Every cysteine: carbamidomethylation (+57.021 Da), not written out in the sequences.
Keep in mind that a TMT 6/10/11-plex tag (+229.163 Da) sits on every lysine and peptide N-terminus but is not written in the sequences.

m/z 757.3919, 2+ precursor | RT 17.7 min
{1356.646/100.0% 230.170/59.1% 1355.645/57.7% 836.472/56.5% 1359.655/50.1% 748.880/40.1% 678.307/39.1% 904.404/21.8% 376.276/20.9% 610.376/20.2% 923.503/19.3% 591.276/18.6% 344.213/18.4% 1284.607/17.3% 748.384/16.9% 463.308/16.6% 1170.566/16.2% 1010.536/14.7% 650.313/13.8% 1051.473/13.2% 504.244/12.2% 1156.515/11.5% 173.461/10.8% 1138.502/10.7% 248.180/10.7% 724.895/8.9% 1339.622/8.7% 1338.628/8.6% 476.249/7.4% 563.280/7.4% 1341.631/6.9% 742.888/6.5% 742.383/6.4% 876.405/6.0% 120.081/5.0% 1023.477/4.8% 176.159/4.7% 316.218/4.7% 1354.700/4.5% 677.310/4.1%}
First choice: NCSSPEFSK (near certain)
Theoretical neutral mass: 1512.7648 Da
Error: +2.9 ppm
Explained intensity: 59%
Protein: Copine-1 (CPNE1, Q99829)
Residues: 52-60
Organism: Homo sapiens
Ions assigned:
{1356.646/100.0% [?] 230.170/59.1% [whole tag] 1355.645/57.7% [?] 836.472/56.5% [y5] 1359.655/50.1% [?] 748.880/40.1% [prec-NH3++] 678.307/39.1% [b4] 904.404/21.8% [b6] 376.276/20.9% [y1] 610.376/20.2% [y3] 923.503/19.3% [y6] 591.276/18.6% [b3] 344.213/18.4% [b1] 1284.607/17.3% [?] 748.384/16.9% [prec-H2O++] 463.308/16.6% [y2] 1170.566/16.2% [y8] 1010.536/14.7% [y7] 650.313/13.8% [a4] 1051.473/13.2% [b7] 504.244/12.2% [b2] 1156.515/11.5% [?] 173.461/10.8% [?] 1138.502/10.7% [b8] 248.180/10.7% [?] 724.895/8.9% [?] 1339.622/8.7% [?] 1338.628/8.6% [?] 476.249/7.4% [a2] 563.280/7.4% [a3] 1341.631/6.9% [?] 742.888/6.5% [?] 742.383/6.4% [?] 876.405/6.0% [a6] 120.081/5.0% [imm F] 1023.477/4.8% [a7] 176.159/4.7% [?] 316.218/4.7% [a1] 1354.700/4.5% [?] 677.310/4.1% [?]}

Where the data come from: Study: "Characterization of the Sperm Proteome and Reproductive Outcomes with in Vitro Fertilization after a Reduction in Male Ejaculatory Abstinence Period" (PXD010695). Organism(s): Homo sapiens. Digestion enzyme: trypsin. Fragmentation: HCD; instrument: Orbitrap Fusion.